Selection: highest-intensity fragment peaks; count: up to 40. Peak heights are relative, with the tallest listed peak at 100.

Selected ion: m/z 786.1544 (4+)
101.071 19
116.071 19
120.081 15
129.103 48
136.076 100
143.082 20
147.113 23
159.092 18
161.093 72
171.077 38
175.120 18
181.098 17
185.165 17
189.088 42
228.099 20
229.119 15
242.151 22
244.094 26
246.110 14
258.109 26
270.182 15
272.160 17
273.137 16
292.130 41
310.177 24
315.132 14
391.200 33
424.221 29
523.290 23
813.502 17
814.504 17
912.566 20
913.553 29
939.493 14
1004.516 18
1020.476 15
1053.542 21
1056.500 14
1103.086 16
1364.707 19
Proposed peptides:
#1 TSSTGLVYQVVEAGKGEAPKDSDTVVVNYK: probable
Elemental formula: C137H221N35O49
Bond coverage: 9 of 29
Neutral mass: 3140.588 Da
Assigned peaks: [(101.07, "Q immonium"), (129.10, "y1-H2O"), (136.08, "Y immonium"), (147.11, "y1"), (161.09, "a2"), (171.08, "b2-H2O"), (189.09, "b2"), (228.10, "internal STG-H2O"), (229.12, "internal VE"), (246.11, "internal STG"), (258.11, "b3-H2O"), (270.18, "internal GLV"), (272.16, "internal TGL"), (292.13, "internal YQ"), (310.18, "y2"), (391.20, "internal VYQ"), (424.22, "y3"), (523.29, "y4"), (939.49, "y18^2+"), (1053.54, "y20^2+"), (1103.09, "y21^2+"), (1364.71, "y12")]

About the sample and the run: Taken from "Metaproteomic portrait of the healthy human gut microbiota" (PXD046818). The sample: organism: human gut metagenome; material: feces; clinical group: healthy. Peptides were produced with trypsin as the protease. The measurements used orbitrap as the mass spectrometer and HCD for fragmentation.